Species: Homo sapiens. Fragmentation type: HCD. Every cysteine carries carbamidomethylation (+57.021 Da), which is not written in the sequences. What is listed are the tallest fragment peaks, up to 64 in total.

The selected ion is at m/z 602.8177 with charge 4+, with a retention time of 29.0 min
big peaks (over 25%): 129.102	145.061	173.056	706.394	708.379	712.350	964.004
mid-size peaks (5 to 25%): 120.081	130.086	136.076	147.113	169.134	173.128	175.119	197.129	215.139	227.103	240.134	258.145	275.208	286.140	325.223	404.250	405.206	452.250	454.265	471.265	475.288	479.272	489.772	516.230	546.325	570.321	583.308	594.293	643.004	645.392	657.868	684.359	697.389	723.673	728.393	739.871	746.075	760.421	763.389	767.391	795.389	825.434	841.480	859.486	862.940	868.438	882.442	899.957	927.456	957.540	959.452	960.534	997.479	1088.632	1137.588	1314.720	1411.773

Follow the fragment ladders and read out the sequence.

The precursor m/z of 602.8177 at charge 4+ translates to a neutral mass of 2407.242 Da.

Stepping through the y ions from the C-terminus, beginning from water plus a proton (19.018):
y1 147.113: +128.095 = K
y2 275.208: +128.095 = K
y3 404.250: +129.042 = E
y4 475.288: +71.038 = A
y5 546.325: +71.037 = A
y6 645.392: +99.067 = V
y7 760.421: +115.029 = D
y8 859.486: +99.065 = V
y9 960.534: +101.048 = T
y10 1088.632: +128.098 = K
y12 1314.720: +226.088 = tentatively E + P, order unknown
y13 1411.773: +97.053 = P
Final y -> MH+: 996.48 = a gap of unknown composition

We read the b series from the N-terminus, starting from a proton (1.007):
b(n) 173.056: +172.049 = tentatively D + G, order unknown
b(n) 286.140: +113.084 = L/I
b(n) 868.438: +582.298 = a gap of unknown composition
b(n) 997.479: +129.041 = E

These steps get as far as <gap 172.049>L<gap 582.298>EP<gap 226.088>KTVDVAAEKK, leaving the gaps open. L is written for L/I.

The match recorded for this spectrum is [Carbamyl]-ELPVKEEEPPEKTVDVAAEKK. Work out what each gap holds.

- [Carbamyl]-E: calculated 172.048, observed 172.049
- PVKEE: calculated 582.301, observed 582.298
- PE: calculated 226.095, observed 226.088
Total: 2407.248 Da calculated, 2407.242 Da from the precursor.

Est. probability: 99%
Annotated peaks:
| m/z | ion |
|---|---|
| 129.102 | y1-H2O |
| 130.086 | y1-NH3 |
| 145.061 | a1 |
| 147.113 | y1 |
| 169.134 | internal-PV-CO |
| 173.056 | b1 |
| 197.129 | internal-PV |
| 227.103 | internal-EP |
| 258.145 | a2 |
| 275.208 | y2 |
| 286.140 | b2 |
| 325.223 | internal-PVK |
| 404.250 | y3 |
| 452.250 | internal-PPEK |
| 454.265 | internal-PVKE |
| 471.265 | y13^3 |
| 475.288 | y4 |
| 516.230 | internal-KEEE |
| 546.325 | y5 |
| 583.308 | internal-PVKEE |
| 643.004 | y17^3 |
| 645.392 | y6 |
| 657.868 | y12^2 |
| 697.389 | y13-H2O^2 |
| 706.394 | y13^2 |
| 708.379 | y19^3 |
| 712.350 | internal-PVKEEE |
| 746.075 | y20^3 |
| 760.421 | y7 |
| 841.480 | y8-H2O |
| 859.486 | y8 |
| 868.438 | b7 |
| 882.442 | b15^2 |
| 899.957 | y16^2 |
| 960.534 | y9 |
| 964.004 | y17^2 |
| 997.479 | b8 |
| 1088.632 | y10 |
| 1314.720 | y12 |
| 1411.773 | y13 |